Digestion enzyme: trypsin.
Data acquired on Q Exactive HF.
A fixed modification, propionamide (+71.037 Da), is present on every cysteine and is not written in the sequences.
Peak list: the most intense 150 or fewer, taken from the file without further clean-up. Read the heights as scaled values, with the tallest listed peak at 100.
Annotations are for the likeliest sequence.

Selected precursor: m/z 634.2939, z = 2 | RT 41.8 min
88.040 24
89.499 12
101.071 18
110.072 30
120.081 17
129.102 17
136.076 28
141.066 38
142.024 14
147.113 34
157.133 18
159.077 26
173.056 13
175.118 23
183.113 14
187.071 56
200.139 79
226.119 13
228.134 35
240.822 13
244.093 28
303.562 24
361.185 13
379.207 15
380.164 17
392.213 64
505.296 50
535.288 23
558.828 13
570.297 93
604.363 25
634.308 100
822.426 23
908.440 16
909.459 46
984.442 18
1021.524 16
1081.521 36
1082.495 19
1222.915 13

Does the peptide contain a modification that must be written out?
Yes, the peptide is modified: dioxidation on W6.

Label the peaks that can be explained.
88.040 -> immonium D, 129.102 -> y1-H2O, 147.113 -> y1, 159.077 -> a2, 187.071 -> b2, 244.093 -> b3, 392.213 -> y4, 505.296 -> y5, 604.363 -> y6, 822.426 -> y7, 909.459 -> y8, 1081.521 -> y10

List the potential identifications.
ADGDSW[Dioxidation]VLSGTK 0.90

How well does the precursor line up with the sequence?
We calculate m/z 634.2937, so the error is +0.3 ppm.